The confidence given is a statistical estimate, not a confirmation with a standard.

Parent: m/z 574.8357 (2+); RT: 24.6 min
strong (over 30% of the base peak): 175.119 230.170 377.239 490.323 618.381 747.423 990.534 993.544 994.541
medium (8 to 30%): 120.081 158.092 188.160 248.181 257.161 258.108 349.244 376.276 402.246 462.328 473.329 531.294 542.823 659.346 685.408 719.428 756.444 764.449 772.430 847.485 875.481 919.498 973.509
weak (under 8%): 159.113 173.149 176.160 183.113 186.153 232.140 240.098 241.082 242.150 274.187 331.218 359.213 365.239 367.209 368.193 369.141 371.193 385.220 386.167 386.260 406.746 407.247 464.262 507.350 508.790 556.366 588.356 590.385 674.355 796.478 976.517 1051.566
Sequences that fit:
#1 [TMT6plex]-FIQEQVR [very strong]
Molecular formula: C49[13C]4H86N13[15N]O14
Bonds covered: 6 of 6
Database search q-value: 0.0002
Protein: Paternally-expressed gene 3 protein (Peg3, A0A8I5Y6D0)
Location: 989-995
Residues whose order the peaks leave open: none
Fragment matches: 120.081: Imm-F, 158.092: y1-NH3, 175.119: y1, 230.170: cleaved tag, 257.161: y2-NH3, 274.187: y2, 349.244: a1, 371.193: internal IQE, 377.239: b1, 385.220: y3-NH3, 386.167: internal QEQ, 402.246: y3, 462.328: a2, 490.323: b2, 531.294: y4, 590.385: a3, 618.381: b3, 659.346: y5, 719.428: a4, 747.423: b4, 772.430: y6, 847.485: a5, 875.481: b5

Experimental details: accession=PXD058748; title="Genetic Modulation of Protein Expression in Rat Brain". The sample under study is from Rattus norvegicus. Sample conditions: material: whole brain. Digestion was done with trypsin. Spectra from Orbitrap Fusion, fragmentation method HCD.